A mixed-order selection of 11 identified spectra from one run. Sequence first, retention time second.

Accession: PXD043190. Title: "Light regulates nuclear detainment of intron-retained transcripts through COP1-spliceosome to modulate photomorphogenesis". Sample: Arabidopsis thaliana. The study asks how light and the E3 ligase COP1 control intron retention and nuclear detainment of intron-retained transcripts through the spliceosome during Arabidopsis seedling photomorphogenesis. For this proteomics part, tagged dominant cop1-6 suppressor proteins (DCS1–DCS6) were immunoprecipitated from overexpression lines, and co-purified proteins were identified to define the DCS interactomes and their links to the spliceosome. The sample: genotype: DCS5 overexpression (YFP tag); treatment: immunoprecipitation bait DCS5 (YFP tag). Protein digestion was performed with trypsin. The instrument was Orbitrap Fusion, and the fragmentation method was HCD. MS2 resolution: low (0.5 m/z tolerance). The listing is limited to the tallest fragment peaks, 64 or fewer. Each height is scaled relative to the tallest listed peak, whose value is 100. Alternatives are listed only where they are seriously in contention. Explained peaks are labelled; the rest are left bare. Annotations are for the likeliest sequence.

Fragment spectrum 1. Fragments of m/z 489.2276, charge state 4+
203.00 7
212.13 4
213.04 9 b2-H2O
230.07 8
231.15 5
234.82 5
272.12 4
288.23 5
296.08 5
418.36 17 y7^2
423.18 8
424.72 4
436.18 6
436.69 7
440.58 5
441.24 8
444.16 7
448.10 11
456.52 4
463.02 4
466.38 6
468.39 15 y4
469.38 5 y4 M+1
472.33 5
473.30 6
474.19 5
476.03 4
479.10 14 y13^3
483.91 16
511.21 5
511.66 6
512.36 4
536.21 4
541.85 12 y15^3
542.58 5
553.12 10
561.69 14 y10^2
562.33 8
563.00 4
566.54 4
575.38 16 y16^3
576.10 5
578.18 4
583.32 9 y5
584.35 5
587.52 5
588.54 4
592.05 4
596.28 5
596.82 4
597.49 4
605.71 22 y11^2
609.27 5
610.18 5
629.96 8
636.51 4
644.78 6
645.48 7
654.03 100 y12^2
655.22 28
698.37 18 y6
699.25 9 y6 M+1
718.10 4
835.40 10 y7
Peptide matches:
* ETTSTKPSTGEHDDGHVR	99%
RT (min): 16.8

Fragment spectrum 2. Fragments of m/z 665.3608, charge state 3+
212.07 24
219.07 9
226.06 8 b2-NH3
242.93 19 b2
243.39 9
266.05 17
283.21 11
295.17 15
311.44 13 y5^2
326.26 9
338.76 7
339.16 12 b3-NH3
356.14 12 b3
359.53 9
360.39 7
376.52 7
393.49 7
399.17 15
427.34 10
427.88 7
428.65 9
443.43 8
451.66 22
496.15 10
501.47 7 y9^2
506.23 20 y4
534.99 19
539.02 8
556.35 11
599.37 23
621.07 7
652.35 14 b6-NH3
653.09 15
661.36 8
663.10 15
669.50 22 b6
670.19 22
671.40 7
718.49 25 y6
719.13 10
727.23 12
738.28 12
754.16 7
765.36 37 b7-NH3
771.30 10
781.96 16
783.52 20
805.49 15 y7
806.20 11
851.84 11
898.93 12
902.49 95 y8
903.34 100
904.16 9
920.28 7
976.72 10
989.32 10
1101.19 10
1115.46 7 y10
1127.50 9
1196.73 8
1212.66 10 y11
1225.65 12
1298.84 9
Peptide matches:
* NQIIEALPNVPSPDLAFR	99%
RT (min): 73.7

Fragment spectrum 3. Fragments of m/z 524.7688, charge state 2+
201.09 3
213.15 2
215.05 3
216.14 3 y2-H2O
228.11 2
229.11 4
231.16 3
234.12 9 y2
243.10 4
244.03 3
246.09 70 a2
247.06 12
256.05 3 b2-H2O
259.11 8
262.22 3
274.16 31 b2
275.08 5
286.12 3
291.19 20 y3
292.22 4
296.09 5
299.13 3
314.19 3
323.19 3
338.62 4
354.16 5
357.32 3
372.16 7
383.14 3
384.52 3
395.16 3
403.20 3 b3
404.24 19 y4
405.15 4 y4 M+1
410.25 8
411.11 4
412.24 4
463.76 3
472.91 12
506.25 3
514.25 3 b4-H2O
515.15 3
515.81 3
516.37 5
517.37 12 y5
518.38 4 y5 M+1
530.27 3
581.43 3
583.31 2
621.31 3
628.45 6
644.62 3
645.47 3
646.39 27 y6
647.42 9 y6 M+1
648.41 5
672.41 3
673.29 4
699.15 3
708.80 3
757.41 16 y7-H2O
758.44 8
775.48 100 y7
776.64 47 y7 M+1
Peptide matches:
* SWEELLGSK	99%
RT (min): 58.7

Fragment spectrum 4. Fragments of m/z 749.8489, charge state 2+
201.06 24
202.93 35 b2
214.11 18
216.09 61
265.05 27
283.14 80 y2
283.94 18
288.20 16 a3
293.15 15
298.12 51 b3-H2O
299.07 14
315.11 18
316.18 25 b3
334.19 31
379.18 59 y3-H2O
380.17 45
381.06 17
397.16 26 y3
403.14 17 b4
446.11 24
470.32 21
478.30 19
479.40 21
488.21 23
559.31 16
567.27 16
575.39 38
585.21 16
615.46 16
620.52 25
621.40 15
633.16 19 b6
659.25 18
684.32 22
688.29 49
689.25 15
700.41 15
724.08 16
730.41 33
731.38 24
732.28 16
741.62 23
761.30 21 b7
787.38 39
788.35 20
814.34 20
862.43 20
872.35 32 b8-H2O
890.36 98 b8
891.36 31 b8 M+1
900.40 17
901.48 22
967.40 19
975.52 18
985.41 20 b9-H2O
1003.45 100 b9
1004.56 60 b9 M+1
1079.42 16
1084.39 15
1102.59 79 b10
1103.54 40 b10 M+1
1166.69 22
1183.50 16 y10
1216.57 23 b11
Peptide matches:
* DSLSDDKEIVNTY	99%
RT (min): 48.5

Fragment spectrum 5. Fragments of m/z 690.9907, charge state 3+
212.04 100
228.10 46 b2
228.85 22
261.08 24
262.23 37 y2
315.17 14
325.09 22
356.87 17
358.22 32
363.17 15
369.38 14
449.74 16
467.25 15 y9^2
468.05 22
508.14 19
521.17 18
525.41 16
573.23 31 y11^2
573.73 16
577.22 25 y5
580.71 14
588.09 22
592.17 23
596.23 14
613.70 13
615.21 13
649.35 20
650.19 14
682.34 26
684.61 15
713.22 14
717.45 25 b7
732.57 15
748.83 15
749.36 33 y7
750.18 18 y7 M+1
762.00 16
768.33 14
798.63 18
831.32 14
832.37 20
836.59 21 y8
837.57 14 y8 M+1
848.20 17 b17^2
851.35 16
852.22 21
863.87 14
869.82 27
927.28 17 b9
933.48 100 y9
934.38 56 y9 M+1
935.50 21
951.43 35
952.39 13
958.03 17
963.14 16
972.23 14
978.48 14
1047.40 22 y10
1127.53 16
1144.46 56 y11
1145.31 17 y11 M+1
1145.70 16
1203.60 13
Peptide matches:
* NLEEGSSPIPNPSTAAEDSR	99%
RT (min): 46.6

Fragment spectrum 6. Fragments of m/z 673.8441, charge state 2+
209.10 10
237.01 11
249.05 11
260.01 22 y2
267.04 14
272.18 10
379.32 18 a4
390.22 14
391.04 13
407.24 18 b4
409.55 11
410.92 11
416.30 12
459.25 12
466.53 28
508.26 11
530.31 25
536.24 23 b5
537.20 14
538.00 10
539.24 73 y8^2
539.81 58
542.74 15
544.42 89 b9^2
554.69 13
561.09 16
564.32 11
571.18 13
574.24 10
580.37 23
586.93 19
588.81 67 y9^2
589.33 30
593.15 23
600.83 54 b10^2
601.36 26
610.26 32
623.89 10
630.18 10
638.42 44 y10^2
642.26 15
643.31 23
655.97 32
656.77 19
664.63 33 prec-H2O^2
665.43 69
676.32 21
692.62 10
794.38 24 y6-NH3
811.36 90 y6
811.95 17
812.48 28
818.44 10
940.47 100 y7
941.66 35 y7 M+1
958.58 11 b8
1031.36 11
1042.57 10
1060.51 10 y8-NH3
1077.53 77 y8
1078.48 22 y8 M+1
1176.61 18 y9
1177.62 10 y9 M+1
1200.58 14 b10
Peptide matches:
* AVVHEHREELQ	99%
RT (min): 19.8

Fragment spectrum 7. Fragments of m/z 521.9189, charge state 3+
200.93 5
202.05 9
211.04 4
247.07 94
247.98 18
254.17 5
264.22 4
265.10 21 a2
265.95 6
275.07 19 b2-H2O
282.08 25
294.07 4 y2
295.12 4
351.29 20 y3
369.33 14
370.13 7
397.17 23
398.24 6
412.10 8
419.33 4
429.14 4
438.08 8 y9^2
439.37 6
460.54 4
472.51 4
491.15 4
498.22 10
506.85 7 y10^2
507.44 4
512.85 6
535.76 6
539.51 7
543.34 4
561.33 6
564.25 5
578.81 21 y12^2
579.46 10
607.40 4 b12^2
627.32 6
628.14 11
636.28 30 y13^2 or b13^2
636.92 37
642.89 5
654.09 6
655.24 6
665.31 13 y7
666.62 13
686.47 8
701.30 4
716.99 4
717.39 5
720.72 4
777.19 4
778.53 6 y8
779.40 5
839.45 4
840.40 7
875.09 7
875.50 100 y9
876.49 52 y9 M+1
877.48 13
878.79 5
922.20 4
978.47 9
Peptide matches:
* EYDSGHPLGSGIGFK	99%
RT (min): 45.6

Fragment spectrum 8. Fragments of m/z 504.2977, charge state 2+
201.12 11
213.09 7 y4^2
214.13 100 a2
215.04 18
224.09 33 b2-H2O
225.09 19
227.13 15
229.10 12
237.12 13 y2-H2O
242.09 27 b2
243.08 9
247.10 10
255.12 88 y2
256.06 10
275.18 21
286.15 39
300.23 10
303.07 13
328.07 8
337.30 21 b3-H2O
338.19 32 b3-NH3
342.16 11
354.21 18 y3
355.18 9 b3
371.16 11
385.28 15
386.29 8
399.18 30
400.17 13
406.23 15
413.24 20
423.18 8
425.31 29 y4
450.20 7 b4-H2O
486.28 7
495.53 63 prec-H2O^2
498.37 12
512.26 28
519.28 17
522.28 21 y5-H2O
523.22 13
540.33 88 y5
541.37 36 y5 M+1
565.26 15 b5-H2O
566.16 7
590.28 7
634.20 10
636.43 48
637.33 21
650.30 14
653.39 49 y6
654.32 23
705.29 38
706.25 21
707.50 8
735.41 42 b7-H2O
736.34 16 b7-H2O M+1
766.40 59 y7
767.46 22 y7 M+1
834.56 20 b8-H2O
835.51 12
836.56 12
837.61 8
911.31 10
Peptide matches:
* QILIDAVVH	99%
RT (min): 57.4

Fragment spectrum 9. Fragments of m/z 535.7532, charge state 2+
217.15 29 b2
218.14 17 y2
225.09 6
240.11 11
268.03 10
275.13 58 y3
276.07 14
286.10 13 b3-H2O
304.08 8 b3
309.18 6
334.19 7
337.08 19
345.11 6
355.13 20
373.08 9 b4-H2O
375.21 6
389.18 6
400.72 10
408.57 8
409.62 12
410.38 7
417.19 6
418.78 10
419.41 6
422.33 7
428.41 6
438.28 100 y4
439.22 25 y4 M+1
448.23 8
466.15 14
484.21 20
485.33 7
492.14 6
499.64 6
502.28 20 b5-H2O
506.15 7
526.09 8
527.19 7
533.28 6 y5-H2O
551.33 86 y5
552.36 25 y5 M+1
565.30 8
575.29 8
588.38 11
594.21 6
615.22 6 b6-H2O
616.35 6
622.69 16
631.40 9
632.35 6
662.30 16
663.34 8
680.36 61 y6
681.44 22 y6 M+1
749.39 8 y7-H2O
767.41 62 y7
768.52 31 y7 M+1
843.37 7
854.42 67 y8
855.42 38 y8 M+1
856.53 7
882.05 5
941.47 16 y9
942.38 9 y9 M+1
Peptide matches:
* ESSSEIYGAK	99%
RT (min): 26.5

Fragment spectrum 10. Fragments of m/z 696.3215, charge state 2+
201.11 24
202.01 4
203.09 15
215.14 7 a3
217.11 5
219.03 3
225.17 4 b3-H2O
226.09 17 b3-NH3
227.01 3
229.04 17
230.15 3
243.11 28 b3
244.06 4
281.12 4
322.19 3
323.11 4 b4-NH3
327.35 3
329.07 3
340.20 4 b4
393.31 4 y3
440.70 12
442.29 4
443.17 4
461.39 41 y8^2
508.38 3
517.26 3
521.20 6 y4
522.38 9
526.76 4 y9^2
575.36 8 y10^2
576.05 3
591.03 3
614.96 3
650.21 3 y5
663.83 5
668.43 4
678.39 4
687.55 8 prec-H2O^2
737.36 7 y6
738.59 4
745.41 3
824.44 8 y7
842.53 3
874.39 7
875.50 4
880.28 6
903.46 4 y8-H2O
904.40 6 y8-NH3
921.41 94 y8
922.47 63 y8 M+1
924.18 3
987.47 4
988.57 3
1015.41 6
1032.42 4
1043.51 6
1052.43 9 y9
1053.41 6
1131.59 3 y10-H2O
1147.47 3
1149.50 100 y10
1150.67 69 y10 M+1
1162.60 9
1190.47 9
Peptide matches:
* NGAPMPSSEQAFR	99%
RT (min): 38.7

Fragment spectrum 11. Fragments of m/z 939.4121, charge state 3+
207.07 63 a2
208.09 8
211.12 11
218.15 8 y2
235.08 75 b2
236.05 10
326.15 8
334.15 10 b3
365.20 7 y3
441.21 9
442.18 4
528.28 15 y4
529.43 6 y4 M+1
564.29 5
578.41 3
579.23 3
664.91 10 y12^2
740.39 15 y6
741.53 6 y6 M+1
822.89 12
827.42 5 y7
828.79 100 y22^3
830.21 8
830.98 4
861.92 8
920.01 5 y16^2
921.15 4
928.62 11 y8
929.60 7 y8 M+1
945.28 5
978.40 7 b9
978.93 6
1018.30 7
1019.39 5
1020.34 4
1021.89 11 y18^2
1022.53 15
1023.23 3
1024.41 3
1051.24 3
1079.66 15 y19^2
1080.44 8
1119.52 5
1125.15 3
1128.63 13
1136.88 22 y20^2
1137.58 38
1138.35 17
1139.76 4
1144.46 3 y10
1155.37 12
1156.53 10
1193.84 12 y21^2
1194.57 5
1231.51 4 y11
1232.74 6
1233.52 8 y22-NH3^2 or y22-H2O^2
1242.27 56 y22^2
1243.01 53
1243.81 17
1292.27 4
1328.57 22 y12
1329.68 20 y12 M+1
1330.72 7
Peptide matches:
* SFVPIDDGFEEDHPSTDTSPDYFAK	99%
RT (min): 63.6